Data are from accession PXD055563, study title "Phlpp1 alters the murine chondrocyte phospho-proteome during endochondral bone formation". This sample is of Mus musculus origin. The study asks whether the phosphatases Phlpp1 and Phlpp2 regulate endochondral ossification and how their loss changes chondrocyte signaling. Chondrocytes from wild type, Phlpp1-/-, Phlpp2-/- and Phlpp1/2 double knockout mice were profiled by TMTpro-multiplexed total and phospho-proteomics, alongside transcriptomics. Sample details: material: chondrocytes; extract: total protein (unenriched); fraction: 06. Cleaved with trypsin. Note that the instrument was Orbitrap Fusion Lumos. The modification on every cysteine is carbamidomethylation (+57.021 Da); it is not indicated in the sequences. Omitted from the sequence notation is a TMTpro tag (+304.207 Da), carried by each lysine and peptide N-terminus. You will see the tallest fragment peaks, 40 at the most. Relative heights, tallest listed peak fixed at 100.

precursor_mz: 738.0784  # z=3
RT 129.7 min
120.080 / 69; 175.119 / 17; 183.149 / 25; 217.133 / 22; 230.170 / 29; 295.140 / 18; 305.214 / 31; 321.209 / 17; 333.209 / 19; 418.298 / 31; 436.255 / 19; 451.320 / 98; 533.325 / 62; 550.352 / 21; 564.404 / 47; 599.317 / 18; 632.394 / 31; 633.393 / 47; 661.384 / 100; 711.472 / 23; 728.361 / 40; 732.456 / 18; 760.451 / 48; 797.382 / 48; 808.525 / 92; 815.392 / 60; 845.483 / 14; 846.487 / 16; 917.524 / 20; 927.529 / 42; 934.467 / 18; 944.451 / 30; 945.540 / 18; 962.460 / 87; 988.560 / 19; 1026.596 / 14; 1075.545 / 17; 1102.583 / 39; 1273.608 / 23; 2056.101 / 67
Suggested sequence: MYESFIESLPFLK (almost certain, 99%)
PTMs: only the fixed ones; Theoretical neutral mass: 2211.2147 Da; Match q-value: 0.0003; From protein: cAMP-dependent protein kinase type II-beta regulatory subunit (Prkar2b, P31324); Species: Mus musculus; Observed mass: 2211.213 Da
Fragment ions:
120.080  imm F
305.214  cleaved tag
436.255  b1+
451.320  y1+
564.404  y2+
599.317  b2+
711.472  y3+
728.361  b3+
797.382  b4-H2O+
808.525  y4+
815.392  b4+
934.467  a5+
944.451  b5-H2O+
962.460  b5+
1075.545  b6+
1273.608  b8-H2O+